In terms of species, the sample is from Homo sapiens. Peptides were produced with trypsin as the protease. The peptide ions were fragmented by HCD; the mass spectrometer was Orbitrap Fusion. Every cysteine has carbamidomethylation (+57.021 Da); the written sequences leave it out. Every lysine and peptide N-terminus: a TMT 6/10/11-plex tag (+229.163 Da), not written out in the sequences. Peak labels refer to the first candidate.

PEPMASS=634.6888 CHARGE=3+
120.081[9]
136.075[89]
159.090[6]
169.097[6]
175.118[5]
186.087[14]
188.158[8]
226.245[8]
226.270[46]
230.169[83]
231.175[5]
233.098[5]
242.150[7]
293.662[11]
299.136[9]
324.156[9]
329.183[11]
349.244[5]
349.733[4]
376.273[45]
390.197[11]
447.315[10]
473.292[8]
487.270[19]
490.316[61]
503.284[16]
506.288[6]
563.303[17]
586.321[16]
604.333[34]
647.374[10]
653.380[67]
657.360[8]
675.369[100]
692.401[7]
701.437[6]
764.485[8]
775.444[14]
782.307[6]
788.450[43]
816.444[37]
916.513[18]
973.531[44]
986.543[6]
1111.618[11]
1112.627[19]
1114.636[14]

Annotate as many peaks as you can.
136.075 [imm. Y], 186.087 [int. QG], 230.169 [tag ion], 242.150 [int. LQ], 376.273 [y1], 390.197 [b1], 473.292 [y2-NH3], 490.316 [y2], 503.284 [b2], 586.321 [b3-H2O], 604.333 [b3], 647.374 [a4], 653.380 [y3], 657.360 [b4-H2O], 675.369 [b4], 788.450 [b5], 816.444 [y4], 916.513 [b6], 973.531 [b7], 986.543 [y6]

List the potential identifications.
CLTALQGLYYNK, probability 0.99

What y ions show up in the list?
y1, y2, y3, y4 and y6.

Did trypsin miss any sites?
None present.